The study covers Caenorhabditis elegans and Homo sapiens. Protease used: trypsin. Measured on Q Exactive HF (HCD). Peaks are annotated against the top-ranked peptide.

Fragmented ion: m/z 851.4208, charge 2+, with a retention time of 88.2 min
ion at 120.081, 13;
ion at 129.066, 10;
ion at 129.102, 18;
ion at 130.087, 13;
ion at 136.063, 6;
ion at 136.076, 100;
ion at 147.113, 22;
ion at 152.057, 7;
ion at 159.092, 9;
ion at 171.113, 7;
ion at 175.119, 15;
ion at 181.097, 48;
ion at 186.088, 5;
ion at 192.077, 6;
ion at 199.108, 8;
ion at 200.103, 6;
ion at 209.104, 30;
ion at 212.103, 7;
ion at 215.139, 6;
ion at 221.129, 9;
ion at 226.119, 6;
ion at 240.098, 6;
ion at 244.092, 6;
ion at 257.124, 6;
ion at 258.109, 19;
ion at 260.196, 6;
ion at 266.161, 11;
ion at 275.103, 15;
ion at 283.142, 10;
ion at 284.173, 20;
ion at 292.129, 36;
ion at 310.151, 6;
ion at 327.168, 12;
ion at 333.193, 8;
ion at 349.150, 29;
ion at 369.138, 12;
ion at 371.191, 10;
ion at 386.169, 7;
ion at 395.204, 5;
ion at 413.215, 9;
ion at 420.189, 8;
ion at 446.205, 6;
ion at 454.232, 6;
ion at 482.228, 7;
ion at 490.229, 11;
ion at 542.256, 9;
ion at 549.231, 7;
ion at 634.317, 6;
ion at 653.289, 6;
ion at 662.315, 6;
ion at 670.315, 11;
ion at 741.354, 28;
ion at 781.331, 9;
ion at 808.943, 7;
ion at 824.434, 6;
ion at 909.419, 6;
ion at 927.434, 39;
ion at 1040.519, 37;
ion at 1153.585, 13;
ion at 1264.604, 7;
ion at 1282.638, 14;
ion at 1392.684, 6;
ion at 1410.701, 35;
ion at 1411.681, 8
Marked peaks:
y1	147.113
y2	284.173
y3	413.215
y4	542.256
y5	670.315
y6	741.354
y7	927.434
y8	1040.519
y10	1282.638
y12	1410.701
b2	292.129
b3	349.150
b4	420.189
b5	549.231
b6	662.315
y1-H2O	129.102
y1-NH3	130.087
y2-H2O	266.161
y3-H2O	395.204
y5-NH3	653.289
y7-H2O	909.419
y12-H2O	1392.684
b2-NH3	275.103
a6	634.317
internal GA	129.066
internal QG	186.088
internal AQ	200.103
internal QE-H2O	240.098
internal QGA	257.124
internal QE	258.109
internal GAEI	371.191
internal QGAE	386.169
immonium Y	136.076
immonium W	159.092
First choice: YQGAEILWAQEEHK
Posterior probability: 99%
Also possible: none found
Modifications: none
Molecular formula: C77H112N20O24
Calculated monoisotopic mass: 1700.8158 Da
Precursor mass error: +6.6 ppm
Matched intensity: 65%
Bond coverage: 12 of 13
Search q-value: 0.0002
Protein match: 2-oxoglutarate dehydrogenase, mitochondrial (ogdh-1, O61199)
Taxon: Caenorhabditis elegans
Order not shown by the fragments: Y1-Q2